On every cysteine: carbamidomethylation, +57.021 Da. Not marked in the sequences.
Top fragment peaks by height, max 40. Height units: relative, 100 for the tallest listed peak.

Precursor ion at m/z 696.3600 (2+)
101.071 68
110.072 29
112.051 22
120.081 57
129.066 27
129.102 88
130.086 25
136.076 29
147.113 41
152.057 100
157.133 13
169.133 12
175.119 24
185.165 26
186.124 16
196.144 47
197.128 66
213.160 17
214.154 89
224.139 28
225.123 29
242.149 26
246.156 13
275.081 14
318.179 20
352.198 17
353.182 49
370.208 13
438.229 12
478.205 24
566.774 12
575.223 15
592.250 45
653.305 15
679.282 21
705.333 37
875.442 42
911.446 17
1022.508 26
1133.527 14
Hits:
1. QIQFGLINCGNK [very high]
Modifications: only the fixed ones
Intensity explained: 61%
Cleavages seen: 8 of 11
Protein's organism: Homo sapiens
Order not fixed by the main ion series: Q1-I2, G5-L6, G10-N11
Assigned peaks:
y1	147.113
y3	318.179
y4	478.205
y5	592.250
y6	705.333
y8	875.442
y8 2+	438.229
y9	1022.508
b2	242.149
b3	370.208
y1-H2O	129.102
y1-NH3	130.086
y5-NH3	575.223
y10-NH3	1133.527
b2-H2O	224.139
b2-NH3	225.123
b3-H2O	352.198
b3-NH3	353.182
a1	101.071
a2	214.154
int. NC	275.081
imm F	120.081

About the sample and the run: This sample is of Homo sapiens origin. The sample: material: lung tissue; clinical group: lung squamous cell carcinoma tumor; method: label-free LC-MS/MS, Q Exactive, basic reversed-phase fractionation; fraction: bRPLC fraction 04. The experiment used HCD for fragmentation.